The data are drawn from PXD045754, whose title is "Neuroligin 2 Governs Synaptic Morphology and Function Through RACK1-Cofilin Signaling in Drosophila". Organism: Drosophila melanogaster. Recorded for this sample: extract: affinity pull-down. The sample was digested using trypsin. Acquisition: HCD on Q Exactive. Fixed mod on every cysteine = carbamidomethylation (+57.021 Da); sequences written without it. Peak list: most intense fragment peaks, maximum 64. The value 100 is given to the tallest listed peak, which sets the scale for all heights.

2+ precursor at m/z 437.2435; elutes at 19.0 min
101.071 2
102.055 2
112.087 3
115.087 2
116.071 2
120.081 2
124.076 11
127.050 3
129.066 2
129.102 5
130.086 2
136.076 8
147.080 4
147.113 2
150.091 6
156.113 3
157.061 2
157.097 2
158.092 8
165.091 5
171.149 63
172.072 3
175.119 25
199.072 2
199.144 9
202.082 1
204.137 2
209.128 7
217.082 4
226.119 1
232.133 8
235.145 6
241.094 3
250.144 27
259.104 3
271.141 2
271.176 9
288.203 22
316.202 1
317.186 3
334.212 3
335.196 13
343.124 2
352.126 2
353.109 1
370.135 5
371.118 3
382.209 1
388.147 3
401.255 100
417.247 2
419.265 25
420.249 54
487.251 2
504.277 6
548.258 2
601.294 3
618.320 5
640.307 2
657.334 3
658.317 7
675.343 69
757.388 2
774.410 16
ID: VVGNSELR (confident, 99%)
Modifications: none; Elemental formula: C36H64N12O13; Theoretical neutral mass: 872.4716 Da; Mass error: +1.0 ppm; Cleavages seen: 7 of 7; Source protein: Apolipophorins (apolpp, Q9V496); Species: Drosophila melanogaster; Observed mass: 872.472 Da
Explained peaks: {"y1 +R": 175.119, "y2 +L": 288.203, "y3 +E": 417.247, "y4 +S": 504.277, "y5 +N": 618.320, "y6 +G": 675.343, "y7 +V": 774.410, "b2 +VV": 199.144, "y1-NH3": 158.092, "y2-NH3": 271.176, "y4-NH3": 487.251, "y5-NH3": 601.294, "y6-H2O": 657.334, "y6-NH3": 658.317, "y7-NH3": 757.388, "a2": 171.149, "internal-VG-CO": 129.102, "internal-VG": 157.097, "internal-GN": 172.072, "internal-SE-H2O": 199.072, "internal-NS": 202.082, "internal-SE": 217.082, "internal-GNS-H2O": 241.094, "internal-GNS": 259.104, "internal-VGN": 271.141, "internal-GNSE": 388.147, "Imm-E": 102.055, "Imm-R-NH3": 112.087}